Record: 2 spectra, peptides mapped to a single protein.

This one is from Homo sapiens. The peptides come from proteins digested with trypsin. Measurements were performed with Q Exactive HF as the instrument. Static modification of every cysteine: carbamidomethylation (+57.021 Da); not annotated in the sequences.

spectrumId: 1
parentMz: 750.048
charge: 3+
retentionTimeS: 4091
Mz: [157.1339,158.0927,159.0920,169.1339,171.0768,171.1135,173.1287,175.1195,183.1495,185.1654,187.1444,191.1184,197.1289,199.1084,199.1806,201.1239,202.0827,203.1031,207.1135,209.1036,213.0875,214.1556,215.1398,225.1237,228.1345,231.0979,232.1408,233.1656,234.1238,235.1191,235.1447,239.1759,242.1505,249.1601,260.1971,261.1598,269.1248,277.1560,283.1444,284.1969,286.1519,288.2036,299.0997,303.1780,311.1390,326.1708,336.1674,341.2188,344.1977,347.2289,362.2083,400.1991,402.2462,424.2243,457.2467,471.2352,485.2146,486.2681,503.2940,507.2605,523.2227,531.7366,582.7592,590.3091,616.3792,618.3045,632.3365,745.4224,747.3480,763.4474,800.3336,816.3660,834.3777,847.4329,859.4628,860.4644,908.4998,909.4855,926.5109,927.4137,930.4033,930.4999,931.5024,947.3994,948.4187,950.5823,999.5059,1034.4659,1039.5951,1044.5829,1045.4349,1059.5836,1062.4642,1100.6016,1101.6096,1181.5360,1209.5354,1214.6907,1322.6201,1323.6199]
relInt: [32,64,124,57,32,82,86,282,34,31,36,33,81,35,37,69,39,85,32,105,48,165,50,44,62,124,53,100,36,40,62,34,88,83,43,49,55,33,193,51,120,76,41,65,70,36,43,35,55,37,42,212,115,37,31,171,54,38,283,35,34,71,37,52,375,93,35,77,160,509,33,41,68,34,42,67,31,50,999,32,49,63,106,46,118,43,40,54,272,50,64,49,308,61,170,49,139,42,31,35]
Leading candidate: YVHAFESNNFIYFLTVQR, 99%
Peak labels: 158.0927: y1-NH3, 173.1287: int. TV-CO, 175.1195: y1, 187.1444: int. LT-CO, 197.1289: int. LT-H2O, 201.1239: int. TV, 202.0827: int. SN, 209.1036: int. HA, 215.1398: int. LT, 228.1345: int. VQ, 233.1656: int. FI-CO, 235.1447: a2, 249.1601: int. IY-CO, 261.1598: int. FI, 277.1560: int. IY, 283.1444: int. YF-CO, 286.1519: y2-NH3, 303.1780: y2, 311.1390: int. YF, 344.1977: int. FLT-H2O, 362.2083: int. FLT, 400.1991: b3, 402.2462: y3, 424.2243: int. FIY, 471.2352: b4, 485.2146: int. HAFE, 486.2681: y4-NH3, 503.2940: y4, 523.2227: b9-NH3^2, 531.7366: b9^2, 590.3091: a5, 616.3792: y5, 618.3045: b5, 747.3480: b6, 763.4474: y6, 816.3660: b7-H2O, 834.3777: b7, 908.4998: y7-H2O, 909.4855: y7-NH3, 926.5109: y7, 930.4033: b8-H2O, 948.4187: b8, 1034.4659: a9, 1039.5951: y8, 1045.4349: b9-NH3, 1062.4642: b9, 1181.5360: a10, 1209.5354: b10, 1322.6201: b11, 1323.6199: b11 M+1

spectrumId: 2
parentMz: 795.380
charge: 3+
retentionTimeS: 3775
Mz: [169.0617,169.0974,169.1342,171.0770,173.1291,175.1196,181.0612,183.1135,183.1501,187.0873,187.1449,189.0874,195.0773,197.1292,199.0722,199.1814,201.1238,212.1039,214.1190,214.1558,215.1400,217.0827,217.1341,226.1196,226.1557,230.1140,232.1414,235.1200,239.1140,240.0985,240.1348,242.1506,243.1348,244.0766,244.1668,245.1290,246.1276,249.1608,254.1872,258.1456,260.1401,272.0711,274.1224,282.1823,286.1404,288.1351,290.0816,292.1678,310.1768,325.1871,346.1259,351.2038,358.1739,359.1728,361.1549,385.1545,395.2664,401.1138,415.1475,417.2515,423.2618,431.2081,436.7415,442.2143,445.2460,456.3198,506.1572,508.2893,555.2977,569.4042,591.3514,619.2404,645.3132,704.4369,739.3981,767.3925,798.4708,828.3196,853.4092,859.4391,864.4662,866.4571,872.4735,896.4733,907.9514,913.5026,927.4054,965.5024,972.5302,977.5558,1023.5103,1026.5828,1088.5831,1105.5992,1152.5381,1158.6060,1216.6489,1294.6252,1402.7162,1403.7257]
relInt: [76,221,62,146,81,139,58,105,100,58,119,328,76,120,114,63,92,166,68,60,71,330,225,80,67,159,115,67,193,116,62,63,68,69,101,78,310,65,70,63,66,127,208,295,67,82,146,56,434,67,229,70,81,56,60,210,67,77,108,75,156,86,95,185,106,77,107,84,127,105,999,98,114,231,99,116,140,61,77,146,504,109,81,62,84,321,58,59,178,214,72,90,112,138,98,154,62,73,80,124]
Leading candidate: SEECLSGTWTQQICLPAIYK, 99%
Peak labels: 189.0874: a2, 199.0722: b2-H2O, 217.0827: b2, 240.1348: int. LSG-H2O, 258.1456: int. LSG, 282.1823: int. LPA, 292.1678: y2-H2O, 310.1768: y2, 346.1259: b3, 358.1739: int. TQQ, 361.1549: int. CLS, 395.2664: int. LPAI, 423.2618: y3, 442.2143: int. CLPA, 445.2460: int. PAIY, 506.1572: b4, 591.3514: y5, 619.2404: b5, 704.4369: y6, 864.4662: y7, 977.5558: y8, 1088.5831: y9-NH3, 1216.6489: y10-NH3

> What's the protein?
Hepatocyte growth factor receptor (MET, P08581).

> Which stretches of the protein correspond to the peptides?
YVHAFESNNFIYFLTVQR (249-266), SEECLSGTWTQQICLPAIYK (548-567).

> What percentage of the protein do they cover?
Together they cover 38 out of 1390 residues (3%).